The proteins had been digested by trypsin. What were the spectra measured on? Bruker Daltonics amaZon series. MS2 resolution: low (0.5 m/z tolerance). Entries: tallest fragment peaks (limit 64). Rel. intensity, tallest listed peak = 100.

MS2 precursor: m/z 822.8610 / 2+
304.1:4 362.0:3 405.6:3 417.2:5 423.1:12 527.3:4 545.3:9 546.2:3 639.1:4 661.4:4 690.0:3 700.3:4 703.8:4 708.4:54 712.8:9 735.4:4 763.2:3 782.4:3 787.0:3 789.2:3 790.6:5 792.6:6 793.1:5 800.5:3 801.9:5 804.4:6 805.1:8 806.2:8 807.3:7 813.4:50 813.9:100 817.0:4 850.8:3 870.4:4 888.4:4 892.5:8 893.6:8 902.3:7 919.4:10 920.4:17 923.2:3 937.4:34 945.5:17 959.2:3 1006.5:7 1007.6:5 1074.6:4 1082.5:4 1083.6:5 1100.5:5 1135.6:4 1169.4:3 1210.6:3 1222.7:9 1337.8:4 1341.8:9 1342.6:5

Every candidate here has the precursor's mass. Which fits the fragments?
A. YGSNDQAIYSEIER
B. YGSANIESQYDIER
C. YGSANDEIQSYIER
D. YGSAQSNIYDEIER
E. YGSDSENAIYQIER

E
Series b and y, matched ions: 6 for A, 6 for B, 6 for C, 9 for D and 15 for E.

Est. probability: 99%
Fragment assignments:
- y2, 304.1
- y3, 417.2
- b4, 423.1
- y4-H2O, 527.3
- y4, 545.3
- y4 13C, 546.2
- b6, 639.1
- y5, 708.4
- y12^2+, 712.8
- y6-NH3, 804.4
- b8-H2O, 806.2
- p-H2O^2+, 813.9
- y7, 892.5
- b9-H2O, 919.4
- b9-NH3, 920.4
- b9, 937.4
- y8, 1006.5
- y8 13C, 1007.6
- b10-H2O, 1082.5
- b10-NH3, 1083.6
- b10, 1100.5
- y9, 1135.6
- b11-H2O, 1210.6
- y10, 1222.7
- b12, 1341.8
- b12 13C, 1342.6